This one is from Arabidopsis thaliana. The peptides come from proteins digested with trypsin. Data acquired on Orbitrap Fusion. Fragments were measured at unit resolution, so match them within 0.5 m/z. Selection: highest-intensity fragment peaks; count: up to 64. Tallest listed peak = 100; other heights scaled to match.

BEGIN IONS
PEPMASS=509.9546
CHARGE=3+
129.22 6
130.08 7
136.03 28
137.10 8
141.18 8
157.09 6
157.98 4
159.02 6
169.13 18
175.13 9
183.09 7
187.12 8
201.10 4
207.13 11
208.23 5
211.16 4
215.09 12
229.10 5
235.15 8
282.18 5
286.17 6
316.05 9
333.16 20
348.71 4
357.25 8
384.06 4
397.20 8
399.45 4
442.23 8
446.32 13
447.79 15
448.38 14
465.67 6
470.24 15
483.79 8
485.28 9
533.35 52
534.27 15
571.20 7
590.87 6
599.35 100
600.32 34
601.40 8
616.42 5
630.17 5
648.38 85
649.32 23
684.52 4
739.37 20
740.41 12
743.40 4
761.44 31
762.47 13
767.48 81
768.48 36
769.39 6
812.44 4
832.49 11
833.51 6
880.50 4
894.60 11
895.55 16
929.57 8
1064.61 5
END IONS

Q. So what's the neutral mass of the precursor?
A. It is 1526.842 Da, since (m/z − 1.00728) × 3 gives that value.

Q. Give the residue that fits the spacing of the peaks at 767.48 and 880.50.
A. The gap is 113.02, which matches leucine or isoleucine (L/I), residue mass 113.08.

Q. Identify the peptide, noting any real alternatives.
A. {"RLSLEPAIDSITGR": 0.99}

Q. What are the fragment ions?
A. b5+ 599.35, y6+ 648.38, b7+ 767.48, y5+ 533.35, b7+ isotope 768.48, b5+ isotope 600.32, y7+ 761.44, y6+ isotope 649.32, y3+ 333.16, y5+ isotope 534.27, b4+ 470.24, y4+ 446.32, y7+ isotope 762.47, y8+ 832.49, y1+ 175.13, y9+ 929.57, b3+ 357.25, y1-H2O+ 157.09, a1+ 129.22, y8+ isotope 833.51, b10-H2O+ 1064.61, y7-H2O+ 743.40, b8+ 880.50, b6++ 348.71

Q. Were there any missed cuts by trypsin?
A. Total missed: 1 (after R1).

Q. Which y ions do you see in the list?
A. y1, y3, y4, y5, y6, y7, y8 and y9.